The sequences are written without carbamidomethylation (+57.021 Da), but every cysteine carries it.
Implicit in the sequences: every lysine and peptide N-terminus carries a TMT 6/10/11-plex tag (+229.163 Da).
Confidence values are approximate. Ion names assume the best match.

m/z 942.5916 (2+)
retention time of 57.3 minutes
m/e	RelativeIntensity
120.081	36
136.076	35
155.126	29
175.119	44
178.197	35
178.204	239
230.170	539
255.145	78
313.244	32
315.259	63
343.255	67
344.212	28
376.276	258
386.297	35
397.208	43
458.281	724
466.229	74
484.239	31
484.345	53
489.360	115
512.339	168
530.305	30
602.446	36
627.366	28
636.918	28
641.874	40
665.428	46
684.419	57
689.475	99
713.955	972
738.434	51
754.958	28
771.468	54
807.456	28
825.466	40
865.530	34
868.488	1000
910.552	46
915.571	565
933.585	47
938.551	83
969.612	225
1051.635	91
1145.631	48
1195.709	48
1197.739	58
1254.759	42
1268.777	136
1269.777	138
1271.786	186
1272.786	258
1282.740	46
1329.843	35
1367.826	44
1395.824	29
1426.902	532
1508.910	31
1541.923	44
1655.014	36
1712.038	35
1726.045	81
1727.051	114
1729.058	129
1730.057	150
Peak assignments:
230.170 whole tag
315.259 a1
343.255 b1
376.276 y1
458.281 b2
489.360 y2
512.339 int PGK
602.446 y3
627.366 int DPGK
636.918 y7²⁺
641.874 b8²⁺
665.428 y8²⁺
689.475 y4
713.955 y9²⁺
738.434 int PGKPE
754.958 b10²⁺
771.468 y10²⁺
825.466 int PGKPES
915.571 y6
933.585 prec-H2O²⁺
969.612 b5
1195.709 b7
1282.740 b8
1329.843 y8
1367.826 a9
1395.824 b9
1426.902 y9
1508.910 b10
1541.923 y10
Possible peptides: {"LDPGKPESILK": "confident"}
Modifications: only the fixed ones | Theoretical neutral mass: 1883.1700 Da | Share of listed intensity explained: 58% | Bond coverage: 9 of 10 | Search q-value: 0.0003 | Taxon: Mus musculus | Order taken from the database: P6-E7

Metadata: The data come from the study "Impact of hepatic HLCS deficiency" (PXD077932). The sample is from Mus musculus. The sample: run type: fraction series; material: liver; genotype: Hlcs floxed; time: 24 h fasted; tmt mix: eGFP-injected control and iCre-injected Hlcs liver knockout; fraction: 10. Cleaved with trypsin. Instrument used: Orbitrap Fusion Lumos. Fragmentation used: HCD.